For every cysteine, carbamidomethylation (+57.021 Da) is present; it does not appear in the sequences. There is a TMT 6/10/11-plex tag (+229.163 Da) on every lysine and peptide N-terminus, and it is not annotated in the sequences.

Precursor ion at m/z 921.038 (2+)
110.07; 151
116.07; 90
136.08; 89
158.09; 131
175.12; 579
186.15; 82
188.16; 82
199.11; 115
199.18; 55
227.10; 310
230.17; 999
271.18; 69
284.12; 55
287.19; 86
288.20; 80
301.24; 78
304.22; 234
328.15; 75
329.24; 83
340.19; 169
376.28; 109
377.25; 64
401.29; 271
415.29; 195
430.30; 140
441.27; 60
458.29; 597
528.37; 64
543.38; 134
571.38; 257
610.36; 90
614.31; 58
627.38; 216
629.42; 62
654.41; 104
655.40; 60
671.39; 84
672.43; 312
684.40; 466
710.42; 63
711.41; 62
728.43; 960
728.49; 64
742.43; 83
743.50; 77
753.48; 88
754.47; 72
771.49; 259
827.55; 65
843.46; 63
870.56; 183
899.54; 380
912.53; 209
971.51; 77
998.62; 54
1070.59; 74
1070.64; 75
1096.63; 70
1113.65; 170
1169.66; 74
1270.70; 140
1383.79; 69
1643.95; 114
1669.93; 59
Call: VSTLTPVADTPELLR (prob. 0.75)
Observed mass: 1840.061 Da
Labelled peaks:
110.07; 151 = ?
116.07; 90 = ?
136.08; 89 = ?
158.09; 131 = y(1)-NH3
175.12; 579 = y(1)
186.15; 82 = ?
188.16; 82 = ?
199.11; 115 = ?
199.18; 55 = ?
227.10; 310 = ?
230.17; 999 = intact tag
271.18; 69 = y(2)-NH3
284.12; 55 = ?
287.19; 86 = ?
288.20; 80 = y(2)
301.24; 78 = a(1)
304.22; 234 = ?
328.15; 75 = int. TPE
329.24; 83 = b(1)
340.19; 169 = int. PEL
376.28; 109 = ?
377.25; 64 = ?
401.29; 271 = y(3)
415.29; 195 = ?
430.30; 140 = ?
441.27; 60 = ?
458.29; 597 = ?
528.37; 64 = ?
543.38; 134 = ?
571.38; 257 = ?
610.36; 90 = y(5)-NH3
614.31; 58 = ?
627.38; 216 = y(5)
629.42; 62 = ?
654.41; 104 = ?
655.40; 60 = ?
671.39; 84 = ?
672.43; 312 = ?
684.40; 466 = ?
710.42; 63 = y(6)-H2O
711.41; 62 = y(6)-NH3
728.43; 960 = y(6)
728.49; 64 = ?
742.43; 83 = ?
743.50; 77 = ?
753.48; 88 = ?
754.47; 72 = ?
771.49; 259 = ?
827.55; 65 = ?
843.46; 63 = y(7)
870.56; 183 = ?
899.54; 380 = ?
912.53; 209 = p-NH3++
971.51; 77 = ?
998.62; 54 = ?
1070.59; 74 = ?
1070.64; 75 = ?
1096.63; 70 = ?
1113.65; 170 = ?
1169.66; 74 = ?
1270.70; 140 = ?
1383.79; 69 = ?
1643.95; 114 = ?
1669.93; 59 = ?

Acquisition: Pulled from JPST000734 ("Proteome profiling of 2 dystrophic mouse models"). Origin (species): Mus musculus. Sample conditions: strain: C57BL/6 background; material: tibialis anterior muscle; health: mixed: healthy and Duchenne muscular dystrophy models; time: 16 weeks of age; multiplexed genotypes: wild type, mdx, mdx52 (3 mice each); fraction: IEF fraction 39. Digestion: trypsin. The fragmentation method was HCD, and the measurements were made on Q Exactive.